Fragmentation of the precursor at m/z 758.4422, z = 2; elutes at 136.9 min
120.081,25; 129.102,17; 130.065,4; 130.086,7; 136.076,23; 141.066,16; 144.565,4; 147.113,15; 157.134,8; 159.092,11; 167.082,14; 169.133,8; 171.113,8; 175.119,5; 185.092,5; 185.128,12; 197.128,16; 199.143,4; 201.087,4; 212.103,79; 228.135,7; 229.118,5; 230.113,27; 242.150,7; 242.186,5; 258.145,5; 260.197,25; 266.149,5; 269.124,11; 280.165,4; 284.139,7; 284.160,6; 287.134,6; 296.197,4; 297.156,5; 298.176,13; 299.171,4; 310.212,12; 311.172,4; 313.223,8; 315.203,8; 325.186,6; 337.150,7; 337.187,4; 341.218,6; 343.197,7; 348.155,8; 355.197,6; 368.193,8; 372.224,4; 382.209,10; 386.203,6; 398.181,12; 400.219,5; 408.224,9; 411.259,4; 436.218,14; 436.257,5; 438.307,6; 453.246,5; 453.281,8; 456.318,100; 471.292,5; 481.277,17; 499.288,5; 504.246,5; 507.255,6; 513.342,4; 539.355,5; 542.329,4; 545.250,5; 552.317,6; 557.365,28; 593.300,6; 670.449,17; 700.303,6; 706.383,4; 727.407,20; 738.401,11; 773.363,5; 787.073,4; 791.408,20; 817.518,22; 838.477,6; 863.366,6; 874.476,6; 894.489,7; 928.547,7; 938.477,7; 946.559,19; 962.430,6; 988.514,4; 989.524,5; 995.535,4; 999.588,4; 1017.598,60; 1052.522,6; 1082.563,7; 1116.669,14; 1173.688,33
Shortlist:
1) GTALGVAEFLTPVLK (secure, 99%)
Mods: none | Theoretical neutral mass: 1514.8708 Da | Mass error: -0.6 ppm | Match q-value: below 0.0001 | Protein: Ubiquitin-like-conjugating enzyme ATG3 (atg3, A0A8P4K1V3) | Protein positions: 10-24 | Measured neutral mass: 1514.870 Da | Residues the ladder does not order: G1-A3, P12-V13
Annotated peaks:
147.113  y1
260.197  y2
456.318  y4
557.365  y5
670.449  y6
817.518  y7
946.559  y8
1017.598  y9
1116.669  y10
1173.688  y11
230.113  b3
343.197  b4
400.219  b5
499.288  b6
129.102  y1-H2O
130.086  y1-NH3
242.186  y2-H2O
438.307  y4-H2O
539.355  y5-H2O
928.547  y8-H2O
999.588  y9-H2O
141.066  b2-H2O
212.103  b3-H2O
325.186  b4-H2O
382.209  b5-H2O
481.277  b6-H2O
552.317  b7-H2O
315.203  a4
372.224  a5
471.292  a6
157.134  int. AL-CO
169.133  int. PV-CO
171.113  int. LG
185.128  int. AL
197.128  int. PV
201.087  int. AE
228.135  int. GVA
242.150  int. ALG
280.165  int. TPV-H2O
298.176  int. TPV
310.212  int. PVL
341.218  int. ALGV
348.155  int. AEF
411.259  int. LTPV
120.081  imm. F
Further peaks fit a co-eluting peptide: WGEAGAQYVVESTGVFTTIEK (3+), giving b7 700.303, y6 738.401, b8 863.366, y8 894.489, b9 962.430, y9 995.535

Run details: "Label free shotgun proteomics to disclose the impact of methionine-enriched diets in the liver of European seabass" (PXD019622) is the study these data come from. The sample derives from Dicentrarchus labrax. Experimental condition: material: liver; time: 85 days of feeding. Protease for the digest: trypsin. What were the spectra measured on? Q Exactive.